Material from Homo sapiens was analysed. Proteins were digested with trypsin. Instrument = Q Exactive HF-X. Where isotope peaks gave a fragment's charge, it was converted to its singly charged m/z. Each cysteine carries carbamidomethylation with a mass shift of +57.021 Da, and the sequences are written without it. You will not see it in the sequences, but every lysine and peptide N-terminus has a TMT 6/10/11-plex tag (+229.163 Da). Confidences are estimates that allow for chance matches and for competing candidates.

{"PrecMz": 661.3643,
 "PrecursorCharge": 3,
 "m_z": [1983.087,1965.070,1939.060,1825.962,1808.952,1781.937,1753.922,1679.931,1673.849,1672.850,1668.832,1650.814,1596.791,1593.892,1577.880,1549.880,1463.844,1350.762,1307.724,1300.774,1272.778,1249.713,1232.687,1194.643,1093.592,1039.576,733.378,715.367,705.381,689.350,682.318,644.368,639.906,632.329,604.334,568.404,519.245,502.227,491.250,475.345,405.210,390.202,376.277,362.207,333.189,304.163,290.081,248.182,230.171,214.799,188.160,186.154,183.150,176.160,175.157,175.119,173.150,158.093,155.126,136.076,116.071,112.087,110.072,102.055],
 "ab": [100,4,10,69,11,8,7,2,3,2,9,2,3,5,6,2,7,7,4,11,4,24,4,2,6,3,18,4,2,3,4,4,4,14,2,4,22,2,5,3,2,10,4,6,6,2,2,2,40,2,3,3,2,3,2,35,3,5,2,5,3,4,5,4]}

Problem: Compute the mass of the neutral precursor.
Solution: Computed: 1981.071 Da. Method: (m/z − 1.00728) × 3.

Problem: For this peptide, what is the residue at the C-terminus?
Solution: R = arginine.

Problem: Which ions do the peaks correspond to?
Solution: 175.119: y1 +R, 304.163: y2 +E, 405.210: y3 +T, 682.318: y5 +YN, 1039.576: y6 +K, 1249.713: y8 +PL, 1350.762: y9 +T, 390.202: b1 +C, 519.245: b2 +E, 632.329: b3 +L, 733.378: b4 +T, 1300.774: b7 +PLK, 1463.844: b8 +Y, 1577.880: b9 +N, 158.093: y1-NH3, 502.227: y4-NH3, 1232.687: y8-NH3, 715.367: b4-H2O, 362.207: a1, 491.250: a2, 604.334: a3, 705.381: a4, 1272.778: a7, 1549.880: a9, 568.404: int(PLK), 102.055: immonium E, 112.087: immonium R-NH3, 136.076: immonium Y, 230.171: tag ion

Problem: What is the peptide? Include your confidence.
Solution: CELTPLKYNTER 99%

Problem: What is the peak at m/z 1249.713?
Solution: Ion y8 is the peak at m/z 1249.713: the last 8 residues (PLKYNTER), charge 1+.